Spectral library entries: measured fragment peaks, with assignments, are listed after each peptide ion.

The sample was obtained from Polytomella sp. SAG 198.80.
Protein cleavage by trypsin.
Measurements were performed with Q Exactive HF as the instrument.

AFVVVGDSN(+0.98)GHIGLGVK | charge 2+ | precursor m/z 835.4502
171.149 2 internal VV-CO
173.128 2
191.117 4 a2
199.144 2 internal VV
219.112 16 b2
273.159 2
318.180 30 b3
372.224 6
389.254 4 a4
417.248 11 b4
473.306 12 y5
569.189 5
577.789 4 y12(2+)
586.392 12 y6
627.320 3 y13(2+)
634.363 2
654.287 2
664.256 2
668.259 7
680.340 3
682.275 7
723.446 4 y7
739.308 3
753.356 3
767.350 3
780.470 32 y8
824.392 3
852.383 11
895.501 15 y9
909.400 7
951.444 7
982.529 44 y10
1008.468 14
1050.504 8
1097.557 18 y11
1107.540 7
1136.569 11 y12-H2O
1154.577 100 y12
1253.646 81 y13
1352.705 25 y14
Confidence: 99%